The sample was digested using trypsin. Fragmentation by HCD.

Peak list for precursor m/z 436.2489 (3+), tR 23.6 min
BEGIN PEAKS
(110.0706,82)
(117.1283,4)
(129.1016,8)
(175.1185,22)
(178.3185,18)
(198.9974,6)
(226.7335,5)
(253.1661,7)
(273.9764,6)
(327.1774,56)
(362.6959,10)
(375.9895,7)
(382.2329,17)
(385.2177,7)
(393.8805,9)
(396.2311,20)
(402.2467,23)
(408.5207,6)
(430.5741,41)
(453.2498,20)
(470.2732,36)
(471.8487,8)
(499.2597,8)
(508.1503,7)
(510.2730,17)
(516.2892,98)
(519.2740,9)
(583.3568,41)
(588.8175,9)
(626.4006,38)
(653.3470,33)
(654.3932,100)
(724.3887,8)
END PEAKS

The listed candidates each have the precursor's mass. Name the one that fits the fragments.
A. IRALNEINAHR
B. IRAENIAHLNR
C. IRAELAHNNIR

Candidate C.

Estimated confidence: 99%
Matched peaks:
175.1185 → y1
402.2467 → y3
516.2892 → y4
653.3470 → y5
327.1774 → y5²⁺
724.3887 → y6
362.6959 → y6²⁺
519.2740 → y9²⁺
470.2732 → b4
583.3568 → b5
654.3932 → b6
396.2311 → b7²⁺
453.2498 → b8²⁺
510.2730 → b9²⁺
385.2177 → y3-NH3
499.2597 → y4-NH3
588.8175 → y10-NH3²⁺
253.1661 → b2-NH3
626.4006 → a6
430.5741 → prec-NH3³⁺
110.0706 → imm. H